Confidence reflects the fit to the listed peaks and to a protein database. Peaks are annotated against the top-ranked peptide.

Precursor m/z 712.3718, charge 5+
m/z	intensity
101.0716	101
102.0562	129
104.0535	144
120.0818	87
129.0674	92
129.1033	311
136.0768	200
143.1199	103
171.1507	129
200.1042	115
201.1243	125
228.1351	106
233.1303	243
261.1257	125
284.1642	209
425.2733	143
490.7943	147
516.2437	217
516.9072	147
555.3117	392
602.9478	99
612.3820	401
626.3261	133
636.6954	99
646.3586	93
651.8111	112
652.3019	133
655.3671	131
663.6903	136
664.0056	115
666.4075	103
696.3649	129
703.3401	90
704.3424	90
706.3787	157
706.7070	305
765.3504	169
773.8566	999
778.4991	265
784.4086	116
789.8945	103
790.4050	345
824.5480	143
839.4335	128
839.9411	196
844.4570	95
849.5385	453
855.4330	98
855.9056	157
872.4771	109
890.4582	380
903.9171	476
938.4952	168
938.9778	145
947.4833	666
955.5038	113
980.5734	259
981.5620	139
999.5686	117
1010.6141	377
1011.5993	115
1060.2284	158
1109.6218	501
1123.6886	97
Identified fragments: 652.30: y5; 516.24: y8^2; 773.86: y13^2; 903.92: y15^2; 602.95: y15^3; 129.07: b2; 200.10: b3; 784.41: b9; 765.35: y13-NH3^2; 101.07: a2; 284.16: internal PSV; 102.06: immonium E; 104.05: immonium M; 120.08: immonium F; 136.08: immonium Y
Likeliest peptide: AGAASLAELMAAGKPSVLIPYPFAAENHQEYNAR
How sure: 60%
Other candidates: none
Measured neutral mass: 3556.823 Da

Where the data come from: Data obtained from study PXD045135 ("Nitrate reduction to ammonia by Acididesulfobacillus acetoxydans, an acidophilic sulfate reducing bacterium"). This sample is of Acididesulfobacillus acetoxydans origin. Protein cleavage by trypsin. The fragmentation method was HCD, and the measurements were made on Orbitrap Exploris 480.